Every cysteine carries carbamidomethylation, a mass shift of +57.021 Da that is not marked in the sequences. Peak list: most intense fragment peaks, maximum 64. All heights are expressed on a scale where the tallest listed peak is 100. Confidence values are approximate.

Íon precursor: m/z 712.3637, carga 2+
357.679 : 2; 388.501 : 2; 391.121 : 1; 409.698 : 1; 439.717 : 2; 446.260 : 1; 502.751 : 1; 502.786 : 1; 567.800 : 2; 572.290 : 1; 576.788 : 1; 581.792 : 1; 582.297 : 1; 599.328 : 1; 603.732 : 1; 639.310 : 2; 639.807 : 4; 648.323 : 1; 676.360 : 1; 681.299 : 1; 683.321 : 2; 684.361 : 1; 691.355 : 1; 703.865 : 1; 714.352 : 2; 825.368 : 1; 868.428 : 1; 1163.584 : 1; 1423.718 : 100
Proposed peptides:
* RANEKDYTAIDK (confidence 90%)
Elemental formula: C60H98N18O22
Monoisotopic mass: 1422.7103 Da
Error: +1.8 ppm
Observed mass: 1422.713 Da
Ions assigned: 357.679: b6++, 446.260: y4, 581.792: b10++, 582.297: b5-NH3, 599.328: b5, 639.310: b11++, 639.807: b11++ isotope, 714.352: b6, 1423.718: prec

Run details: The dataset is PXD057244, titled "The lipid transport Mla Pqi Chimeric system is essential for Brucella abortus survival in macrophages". The sample was prepared from Brucella abortus. Recorded for this sample: material: cell lysate; extract: Strep-tag affinity pull-down of MpcA (MagStrep XT beads). Digestion enzyme: trypsin. The instrument in this experiment was timsTOF Pro.